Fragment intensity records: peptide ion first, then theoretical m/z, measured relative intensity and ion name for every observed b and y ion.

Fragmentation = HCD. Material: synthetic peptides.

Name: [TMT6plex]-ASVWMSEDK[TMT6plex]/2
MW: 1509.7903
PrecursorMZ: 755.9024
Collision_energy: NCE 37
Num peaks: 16
301.2073 51 b1
376.2757 100 y1
388.2393 94 b2
487.3078 80 b3
491.3027 26 y2
620.3453 14 y3
673.3871 55 b4
707.3773 44 y4
804.4276 29 b5
838.4178 36 y5
891.4596 10 b6
1020.5022 8 b7
1024.4971 41 y6
1123.5656 9 y7
1135.5292 23 b8
1210.5975 16 y8

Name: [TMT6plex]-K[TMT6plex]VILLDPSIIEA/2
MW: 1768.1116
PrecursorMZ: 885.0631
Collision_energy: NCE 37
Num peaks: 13
219.0975 1 y2
332.1816 1 y3
570.8915 100 b6++
587.4281 6 b1
619.4178 6 b7++
662.9338 23 b8++
686.4965 5 b2
719.4759 2 b9++
799.5806 6 b3
912.6647 6 b4
1025.7487 4 b5
1140.7756 14 b6
1324.8605 2 b8

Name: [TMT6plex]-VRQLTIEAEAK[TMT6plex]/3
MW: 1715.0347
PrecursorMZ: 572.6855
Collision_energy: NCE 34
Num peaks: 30
224.1601 2 y2++
243.1735 6 b2++
288.6814 1 y3++
307.2028 9 b3++
324.1999 1 y4++
329.2386 2 b1
363.7448 6 b4++
376.2757 42 y1
414.2687 30 b5++
447.3128 69 y2
470.8107 22 b6++
485.3397 3 b2
535.3320 100 b7++
552.3291 1 y8++
570.8505 42 b8++
576.3555 48 y3
635.3718 48 b9++
647.3926 56 y4
670.8904 13 b10++
694.4089 2 y10++
726.4824 2 b4
776.4351 30 y5
827.5300 7 b5
889.5192 8 y6
940.6141 4 b6
990.5669 3 y7
1069.6567 7 b7
1140.6938 3 b8
1269.7365 2 b9
1340.7736 1 b10

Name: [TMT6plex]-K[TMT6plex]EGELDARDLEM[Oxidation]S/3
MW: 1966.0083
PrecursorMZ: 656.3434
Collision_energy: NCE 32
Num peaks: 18
106.0499 2 y1
253.0853 5 y2
294.2177 6 b1++
358.7390 16 b2++
382.1279 1 y3
387.2497 4 b3++
451.7710 19 b4++
508.3130 7 b5++
565.8265 100 b6++
587.4281 1 b1
601.3451 6 b7++
679.3956 1 b8++
736.9091 3 b9++
793.4511 1 b10++
837.3771 14 y7
857.9724 5 b11++
1065.4882 1 y9
1251.5521 1 y11

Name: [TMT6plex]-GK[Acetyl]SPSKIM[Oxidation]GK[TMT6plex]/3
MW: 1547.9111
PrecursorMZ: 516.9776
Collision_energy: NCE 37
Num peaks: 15
272.6682 11 b3++
290.6700 10 y3++
347.2120 9 y4++
364.7107 6 b5++
376.2757 100 y1
411.2595 12 y5++
433.2972 90 y2
457.2972 29 b2
485.3002 53 b7++
544.3292 84 b3
580.3326 57 y3
631.8706 7 y9++
693.4167 24 y4
728.4140 73 b5
856.5090 28 b6

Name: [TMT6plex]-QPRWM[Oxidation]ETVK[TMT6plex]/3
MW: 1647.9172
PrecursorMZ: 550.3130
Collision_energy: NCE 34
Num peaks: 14
238.1757 5 y2++
306.1950 61 b3++
358.2288 85 b1
376.2757 100 y1
399.2346 6 b4++
426.7386 3 y5++
472.7523 6 b5++
475.3441 72 y2
537.2736 19 b6++
576.3918 78 y3
587.7975 11 b7++
637.3317 8 b8++
646.3552 66 y8++
705.4344 34 y4